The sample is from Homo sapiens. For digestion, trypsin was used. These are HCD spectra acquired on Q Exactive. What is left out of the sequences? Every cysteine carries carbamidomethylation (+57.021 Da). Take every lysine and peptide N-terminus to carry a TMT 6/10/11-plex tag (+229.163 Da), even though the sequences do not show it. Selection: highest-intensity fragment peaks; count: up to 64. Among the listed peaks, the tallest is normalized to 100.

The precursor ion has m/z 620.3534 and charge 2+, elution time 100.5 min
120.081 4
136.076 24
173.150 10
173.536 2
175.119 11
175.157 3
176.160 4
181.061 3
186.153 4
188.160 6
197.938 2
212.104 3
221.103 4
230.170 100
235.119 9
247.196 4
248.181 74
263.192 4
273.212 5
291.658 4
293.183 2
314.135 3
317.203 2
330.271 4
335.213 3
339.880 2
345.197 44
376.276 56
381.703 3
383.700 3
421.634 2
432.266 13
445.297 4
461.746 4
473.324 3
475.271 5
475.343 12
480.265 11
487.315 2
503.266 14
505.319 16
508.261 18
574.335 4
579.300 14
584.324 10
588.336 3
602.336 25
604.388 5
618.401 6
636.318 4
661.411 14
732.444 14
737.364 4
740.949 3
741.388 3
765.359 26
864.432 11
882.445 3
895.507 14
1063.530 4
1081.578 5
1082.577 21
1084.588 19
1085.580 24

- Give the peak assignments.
  - 376.276: y1
- 475.343: y2
- 604.388: y3
- 661.411: y4
- 732.444: y5
- 895.507: y6
- 345.197: b1
- 508.261: b2
- 579.300: b3
- 636.318: b4
- 765.359: b5
- 864.432: b6
- 317.203: a1
- 480.265: a2
- 737.364: a5
- 136.076: imm Y
- 230.170: whole tag

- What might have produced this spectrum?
  DYAGEVK - 99%

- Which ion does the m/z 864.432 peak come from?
  What appears at m/z 864.432 is b6, namely the first 6 residues (DYAGEV), charge 1+.